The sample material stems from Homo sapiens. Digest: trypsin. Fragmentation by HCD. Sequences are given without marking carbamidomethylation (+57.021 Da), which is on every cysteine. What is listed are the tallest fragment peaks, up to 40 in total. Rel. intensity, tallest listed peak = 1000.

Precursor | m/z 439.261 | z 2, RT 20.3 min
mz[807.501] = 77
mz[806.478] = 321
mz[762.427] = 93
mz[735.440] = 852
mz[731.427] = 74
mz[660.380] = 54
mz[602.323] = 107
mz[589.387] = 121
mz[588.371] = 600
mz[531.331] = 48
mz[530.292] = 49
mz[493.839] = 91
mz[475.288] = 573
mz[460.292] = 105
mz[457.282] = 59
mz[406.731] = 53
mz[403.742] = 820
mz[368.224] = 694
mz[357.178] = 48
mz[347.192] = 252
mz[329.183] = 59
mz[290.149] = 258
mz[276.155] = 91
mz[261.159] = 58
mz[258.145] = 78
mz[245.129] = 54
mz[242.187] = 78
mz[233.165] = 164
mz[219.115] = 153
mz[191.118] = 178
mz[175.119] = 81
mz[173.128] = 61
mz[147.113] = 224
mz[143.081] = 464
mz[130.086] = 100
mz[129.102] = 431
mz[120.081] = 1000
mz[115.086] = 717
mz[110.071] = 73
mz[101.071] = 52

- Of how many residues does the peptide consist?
  It contains 8 residues.

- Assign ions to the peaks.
  y1 +K 147.113, y2 +E 276.155, y3 +A 347.192, y4 +K 475.288, y5 +I 588.371, y6 +F 735.440, y6^2+ 368.224, y7 +A 806.478, y7^2+ 403.742, b2 +AA 143.081, b3 +F 290.149, b5 +IK 531.331, y1-H2O 129.102, y1-NH3 130.086, y2-H2O 258.145, y3-H2O 329.183, a2 115.086, int(AF-CO) 191.118, int(AF) 219.115, int(FI-CO) 233.165, int(IK) 242.187, int(FI) 261.159, int(AFIK) 460.292, imm(F) 120.081

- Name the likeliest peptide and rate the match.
  AAFIKAEK
Reliability: confident

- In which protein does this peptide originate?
  Programmed cell death protein 10 (PDCD10, Q9BUL8), residues 46 to 53.